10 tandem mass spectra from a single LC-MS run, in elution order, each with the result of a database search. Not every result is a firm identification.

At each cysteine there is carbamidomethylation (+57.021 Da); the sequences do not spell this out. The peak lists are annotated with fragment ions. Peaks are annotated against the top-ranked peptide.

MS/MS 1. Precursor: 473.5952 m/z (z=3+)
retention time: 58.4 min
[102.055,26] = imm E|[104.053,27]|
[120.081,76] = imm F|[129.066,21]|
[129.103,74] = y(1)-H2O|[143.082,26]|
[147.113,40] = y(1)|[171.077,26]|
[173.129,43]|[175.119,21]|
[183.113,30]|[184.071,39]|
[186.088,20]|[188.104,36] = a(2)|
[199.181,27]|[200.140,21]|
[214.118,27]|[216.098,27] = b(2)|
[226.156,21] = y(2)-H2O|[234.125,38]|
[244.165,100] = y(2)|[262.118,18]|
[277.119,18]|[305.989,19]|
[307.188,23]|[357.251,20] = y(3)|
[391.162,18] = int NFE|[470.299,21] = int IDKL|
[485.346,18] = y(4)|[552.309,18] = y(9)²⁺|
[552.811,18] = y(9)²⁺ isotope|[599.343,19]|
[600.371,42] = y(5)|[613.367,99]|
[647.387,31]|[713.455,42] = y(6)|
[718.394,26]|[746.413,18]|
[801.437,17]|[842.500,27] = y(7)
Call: NTVNFEIDKLPK with an M+1 precursor [confident, 99%]

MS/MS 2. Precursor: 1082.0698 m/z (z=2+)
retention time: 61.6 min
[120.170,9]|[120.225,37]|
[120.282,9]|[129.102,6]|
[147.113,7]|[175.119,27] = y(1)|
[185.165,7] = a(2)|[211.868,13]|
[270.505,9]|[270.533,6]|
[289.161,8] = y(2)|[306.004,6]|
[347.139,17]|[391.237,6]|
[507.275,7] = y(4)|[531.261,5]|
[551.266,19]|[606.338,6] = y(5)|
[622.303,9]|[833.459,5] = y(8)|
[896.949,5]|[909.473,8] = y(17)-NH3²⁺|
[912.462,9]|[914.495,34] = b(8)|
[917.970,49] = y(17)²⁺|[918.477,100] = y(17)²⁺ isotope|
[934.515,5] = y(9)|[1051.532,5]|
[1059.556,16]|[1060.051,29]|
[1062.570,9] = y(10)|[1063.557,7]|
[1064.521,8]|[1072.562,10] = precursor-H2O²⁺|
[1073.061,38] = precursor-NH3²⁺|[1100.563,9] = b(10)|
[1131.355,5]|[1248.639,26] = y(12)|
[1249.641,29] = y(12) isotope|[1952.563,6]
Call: IVDTTLRDGEQTAGVVFANR with an M+1 precursor [fairly confident, 90%]

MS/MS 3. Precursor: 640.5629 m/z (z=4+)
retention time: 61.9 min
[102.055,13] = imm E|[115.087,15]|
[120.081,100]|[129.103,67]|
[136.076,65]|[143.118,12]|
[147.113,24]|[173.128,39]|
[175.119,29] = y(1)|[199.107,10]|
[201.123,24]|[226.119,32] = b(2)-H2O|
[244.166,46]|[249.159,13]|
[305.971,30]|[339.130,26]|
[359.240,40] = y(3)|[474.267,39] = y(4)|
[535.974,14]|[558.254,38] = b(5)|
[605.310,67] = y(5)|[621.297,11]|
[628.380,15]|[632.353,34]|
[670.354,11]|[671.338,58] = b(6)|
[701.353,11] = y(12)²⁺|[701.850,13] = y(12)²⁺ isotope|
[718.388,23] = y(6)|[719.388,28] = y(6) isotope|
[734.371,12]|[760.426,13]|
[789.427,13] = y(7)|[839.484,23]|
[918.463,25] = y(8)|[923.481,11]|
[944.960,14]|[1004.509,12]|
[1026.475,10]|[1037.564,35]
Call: KDN[Deamidated]QAIPQCTPEKEEAIMDALR with an M+1 precursor [leaning, 70%] or KDNQ[Deamidated]AIPQCTPEKEEAIMDALR with an M+1 precursor [doubtful, 20%]

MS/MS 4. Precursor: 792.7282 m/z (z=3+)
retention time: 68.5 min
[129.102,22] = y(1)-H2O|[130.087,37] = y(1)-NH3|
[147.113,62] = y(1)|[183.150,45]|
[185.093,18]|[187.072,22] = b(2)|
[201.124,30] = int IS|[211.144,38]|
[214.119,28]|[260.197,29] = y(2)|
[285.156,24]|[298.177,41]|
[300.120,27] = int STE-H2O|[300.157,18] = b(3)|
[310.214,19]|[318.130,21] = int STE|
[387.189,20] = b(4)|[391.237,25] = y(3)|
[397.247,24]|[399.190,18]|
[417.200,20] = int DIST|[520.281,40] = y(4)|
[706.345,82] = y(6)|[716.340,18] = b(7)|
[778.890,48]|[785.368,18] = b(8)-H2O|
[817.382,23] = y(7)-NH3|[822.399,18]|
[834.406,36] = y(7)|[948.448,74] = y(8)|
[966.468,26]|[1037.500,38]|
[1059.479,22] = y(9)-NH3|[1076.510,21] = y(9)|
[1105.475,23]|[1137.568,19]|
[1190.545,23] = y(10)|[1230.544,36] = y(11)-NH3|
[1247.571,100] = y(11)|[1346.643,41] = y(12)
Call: ADISTEVSP[Oxidation]IVGNQNQGEEMIK with an M+1 precursor [leaning, 65%]

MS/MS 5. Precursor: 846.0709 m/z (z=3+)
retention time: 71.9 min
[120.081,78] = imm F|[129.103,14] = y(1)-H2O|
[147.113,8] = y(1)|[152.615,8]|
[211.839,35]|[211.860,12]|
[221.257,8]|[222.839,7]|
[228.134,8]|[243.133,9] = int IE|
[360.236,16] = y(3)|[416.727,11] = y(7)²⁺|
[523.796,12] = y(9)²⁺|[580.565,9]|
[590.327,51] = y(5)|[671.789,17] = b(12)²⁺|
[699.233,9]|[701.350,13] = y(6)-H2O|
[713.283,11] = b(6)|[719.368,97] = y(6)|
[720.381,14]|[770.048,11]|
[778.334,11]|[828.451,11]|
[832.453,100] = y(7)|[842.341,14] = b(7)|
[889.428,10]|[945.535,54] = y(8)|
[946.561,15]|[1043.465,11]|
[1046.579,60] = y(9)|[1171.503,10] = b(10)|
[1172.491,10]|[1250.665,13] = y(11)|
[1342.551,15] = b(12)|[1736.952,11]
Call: VETHMDESIENGFTLIETEGRK with an M+1 precursor [fairly confident, 95%]

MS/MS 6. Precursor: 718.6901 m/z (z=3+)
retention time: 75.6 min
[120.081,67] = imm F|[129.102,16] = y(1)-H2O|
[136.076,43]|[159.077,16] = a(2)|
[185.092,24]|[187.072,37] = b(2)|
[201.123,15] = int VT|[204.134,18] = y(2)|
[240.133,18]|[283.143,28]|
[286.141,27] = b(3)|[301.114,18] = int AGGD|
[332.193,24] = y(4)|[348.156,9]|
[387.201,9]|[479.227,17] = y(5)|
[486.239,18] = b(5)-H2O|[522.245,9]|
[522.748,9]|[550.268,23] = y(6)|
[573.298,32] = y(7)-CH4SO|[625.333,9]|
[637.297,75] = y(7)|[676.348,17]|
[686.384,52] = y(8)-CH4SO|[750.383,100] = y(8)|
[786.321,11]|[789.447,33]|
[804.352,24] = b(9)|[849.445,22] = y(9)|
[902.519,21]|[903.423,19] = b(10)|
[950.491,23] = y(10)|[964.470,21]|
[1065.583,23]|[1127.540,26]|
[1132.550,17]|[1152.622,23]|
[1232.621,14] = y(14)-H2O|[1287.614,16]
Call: EGVFAGGDAVTGAATVISAM[Oxidation]GAGK with an M+1 precursor [confident, 99%]

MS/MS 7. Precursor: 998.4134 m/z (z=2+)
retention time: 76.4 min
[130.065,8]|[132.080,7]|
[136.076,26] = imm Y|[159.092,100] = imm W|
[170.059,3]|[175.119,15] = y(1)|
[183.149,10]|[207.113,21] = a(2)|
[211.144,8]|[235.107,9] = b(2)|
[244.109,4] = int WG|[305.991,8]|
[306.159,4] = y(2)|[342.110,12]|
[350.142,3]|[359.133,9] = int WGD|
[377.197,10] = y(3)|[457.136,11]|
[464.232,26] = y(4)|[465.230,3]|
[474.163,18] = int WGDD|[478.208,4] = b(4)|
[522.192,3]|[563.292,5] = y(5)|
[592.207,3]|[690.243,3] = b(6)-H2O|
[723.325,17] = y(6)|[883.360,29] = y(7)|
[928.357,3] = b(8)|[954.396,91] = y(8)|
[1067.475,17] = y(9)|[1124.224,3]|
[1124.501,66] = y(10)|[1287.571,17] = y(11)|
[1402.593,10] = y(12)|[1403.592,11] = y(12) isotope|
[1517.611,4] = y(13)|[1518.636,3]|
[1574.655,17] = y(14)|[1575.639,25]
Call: AYWGDDYGIACCVSAMR with an M+1 precursor [confident, 99%]

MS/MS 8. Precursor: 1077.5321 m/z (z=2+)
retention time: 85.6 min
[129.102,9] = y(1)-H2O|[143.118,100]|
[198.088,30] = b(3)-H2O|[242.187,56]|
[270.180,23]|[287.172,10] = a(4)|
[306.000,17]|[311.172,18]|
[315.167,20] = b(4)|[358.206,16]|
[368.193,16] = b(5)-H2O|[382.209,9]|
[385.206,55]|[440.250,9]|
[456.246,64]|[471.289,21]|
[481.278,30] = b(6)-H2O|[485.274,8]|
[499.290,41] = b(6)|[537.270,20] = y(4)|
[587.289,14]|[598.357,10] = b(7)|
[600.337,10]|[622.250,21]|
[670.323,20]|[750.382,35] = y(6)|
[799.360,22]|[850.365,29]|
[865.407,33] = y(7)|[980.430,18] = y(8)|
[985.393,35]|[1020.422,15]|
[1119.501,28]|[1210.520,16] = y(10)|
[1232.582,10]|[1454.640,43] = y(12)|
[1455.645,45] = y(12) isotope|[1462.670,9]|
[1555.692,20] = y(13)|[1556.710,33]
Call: GSAVALVTPFTEDN[Deamidated]NVNFEK with an M+1 precursor [fairly confident, 85%]

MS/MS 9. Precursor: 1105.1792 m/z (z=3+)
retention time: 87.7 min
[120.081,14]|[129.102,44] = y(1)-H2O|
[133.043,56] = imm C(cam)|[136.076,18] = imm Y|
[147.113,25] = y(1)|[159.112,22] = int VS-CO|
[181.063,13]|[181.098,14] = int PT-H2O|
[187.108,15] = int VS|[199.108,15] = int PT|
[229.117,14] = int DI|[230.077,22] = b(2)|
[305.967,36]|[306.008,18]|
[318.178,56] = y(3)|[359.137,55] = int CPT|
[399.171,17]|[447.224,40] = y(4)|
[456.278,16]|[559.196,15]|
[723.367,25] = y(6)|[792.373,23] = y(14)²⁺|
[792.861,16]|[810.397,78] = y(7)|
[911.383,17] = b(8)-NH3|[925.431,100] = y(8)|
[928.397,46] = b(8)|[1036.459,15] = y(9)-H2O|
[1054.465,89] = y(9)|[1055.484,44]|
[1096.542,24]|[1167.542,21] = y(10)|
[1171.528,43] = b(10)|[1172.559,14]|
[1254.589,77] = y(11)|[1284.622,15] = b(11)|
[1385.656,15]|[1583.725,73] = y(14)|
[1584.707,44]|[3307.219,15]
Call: NDNDDIQIKDIVSVCPTMSIEN[Deamidated]SYIEGNK with an M+1 precursor [fairly confident, 90%]

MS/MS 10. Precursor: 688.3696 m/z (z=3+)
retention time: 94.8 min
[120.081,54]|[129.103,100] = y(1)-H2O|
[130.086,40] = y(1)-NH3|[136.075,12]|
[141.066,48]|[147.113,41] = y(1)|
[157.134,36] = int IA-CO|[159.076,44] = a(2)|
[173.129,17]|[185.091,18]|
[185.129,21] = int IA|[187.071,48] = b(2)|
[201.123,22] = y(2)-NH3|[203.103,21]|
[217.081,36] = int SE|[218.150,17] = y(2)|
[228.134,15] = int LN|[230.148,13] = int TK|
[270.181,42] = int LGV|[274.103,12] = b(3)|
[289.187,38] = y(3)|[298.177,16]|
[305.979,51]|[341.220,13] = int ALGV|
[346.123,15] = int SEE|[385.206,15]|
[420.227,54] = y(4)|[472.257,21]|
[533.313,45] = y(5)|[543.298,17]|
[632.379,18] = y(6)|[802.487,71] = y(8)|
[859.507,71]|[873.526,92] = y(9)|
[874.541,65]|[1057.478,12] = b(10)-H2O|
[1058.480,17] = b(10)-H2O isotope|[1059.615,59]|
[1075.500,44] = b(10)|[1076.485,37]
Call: ADSEETKLNSIALGVLMAAK with an M+2 precursor [confident, 99%]

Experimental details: The sample was obtained from Clostridioides difficile 630. The study characterises CotL, a spore coat protein of Clostridioides difficile needed for assembly of the spore coat and exosporium. Shotgun proteomics of purified spores was used to identify spore proteins. Only one run, from strain 630 spores, is deposited here. Sample conditions: strain: 630; material: spores; extract: total spore proteins, urea 8 M. Cleaved with trypsin. MS/MS on Q Exactive HF, fragmentation by HCD.